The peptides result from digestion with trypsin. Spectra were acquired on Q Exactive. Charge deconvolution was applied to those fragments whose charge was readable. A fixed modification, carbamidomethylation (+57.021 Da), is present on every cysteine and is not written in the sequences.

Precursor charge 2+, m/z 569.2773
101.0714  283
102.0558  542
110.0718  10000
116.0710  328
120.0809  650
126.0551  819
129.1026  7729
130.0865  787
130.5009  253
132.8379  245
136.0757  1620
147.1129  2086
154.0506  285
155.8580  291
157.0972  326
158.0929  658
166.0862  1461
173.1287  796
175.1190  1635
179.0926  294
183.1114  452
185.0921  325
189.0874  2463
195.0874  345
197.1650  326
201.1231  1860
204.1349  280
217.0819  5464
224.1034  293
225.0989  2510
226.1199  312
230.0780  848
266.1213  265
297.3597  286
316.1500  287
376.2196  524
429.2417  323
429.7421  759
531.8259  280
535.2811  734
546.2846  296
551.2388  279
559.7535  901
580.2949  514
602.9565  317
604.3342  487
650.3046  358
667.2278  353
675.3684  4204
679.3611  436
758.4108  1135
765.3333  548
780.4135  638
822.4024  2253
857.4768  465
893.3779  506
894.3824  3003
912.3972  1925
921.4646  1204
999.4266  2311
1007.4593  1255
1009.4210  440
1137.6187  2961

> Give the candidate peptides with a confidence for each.
SEVM(ox)AEVTQK
Match probability: 99%

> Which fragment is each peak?
y1-H2O+ = 129.1026 | b2+ = 217.0819 | y6+ = 675.3684 | a2+ = 189.0874 | y7+ = 822.4024 | y1+ = 147.1129 | y8+ = 921.4646 | y1-NH3+ = 130.0865 | imm. E = 102.0558 | y3+ = 376.2196 | y5+ = 604.3342 | y8-CH4SO+ = 857.4768 | b3+ = 316.1500 | imm. Q = 101.0714

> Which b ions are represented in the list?
b2 and b3.

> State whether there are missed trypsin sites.
No site was missed.